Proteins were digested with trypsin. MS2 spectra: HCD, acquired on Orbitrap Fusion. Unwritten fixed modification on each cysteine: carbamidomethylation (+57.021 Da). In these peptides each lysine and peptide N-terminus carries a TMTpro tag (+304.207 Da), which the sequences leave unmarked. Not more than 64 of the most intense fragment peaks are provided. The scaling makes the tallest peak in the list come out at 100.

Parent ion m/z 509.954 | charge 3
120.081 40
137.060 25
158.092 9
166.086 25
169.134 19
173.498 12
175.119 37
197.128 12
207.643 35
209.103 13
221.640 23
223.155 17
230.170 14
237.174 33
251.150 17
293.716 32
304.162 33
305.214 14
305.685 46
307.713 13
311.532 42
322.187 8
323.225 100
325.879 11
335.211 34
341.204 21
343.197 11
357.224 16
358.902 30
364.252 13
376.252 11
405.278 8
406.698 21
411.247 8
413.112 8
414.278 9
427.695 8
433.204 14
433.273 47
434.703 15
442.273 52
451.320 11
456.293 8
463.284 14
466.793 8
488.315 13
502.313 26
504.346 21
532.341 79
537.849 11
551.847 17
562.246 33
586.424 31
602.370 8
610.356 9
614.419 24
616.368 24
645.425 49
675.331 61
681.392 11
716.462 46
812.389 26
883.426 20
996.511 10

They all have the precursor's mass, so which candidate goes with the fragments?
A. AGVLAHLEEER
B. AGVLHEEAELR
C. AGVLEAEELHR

Best fit: A

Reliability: near certain, 99%
Peak annotations:
- y(1), 175.119
- y(2), 304.162
- y(3), 433.204
- y(4), 562.246
- y(5), 675.331
- y(6), 812.389
- y(6)++, 406.698
- y(7), 883.426
- y(8), 996.511
- b(1), 376.252
- b(2), 433.273
- b(3), 532.341
- b(4), 645.425
- b(5), 716.462
- y(1)-NH3, 158.092
- a(2), 405.278
- a(3), 504.346
- int(LAH), 322.187
- whole tag, 305.214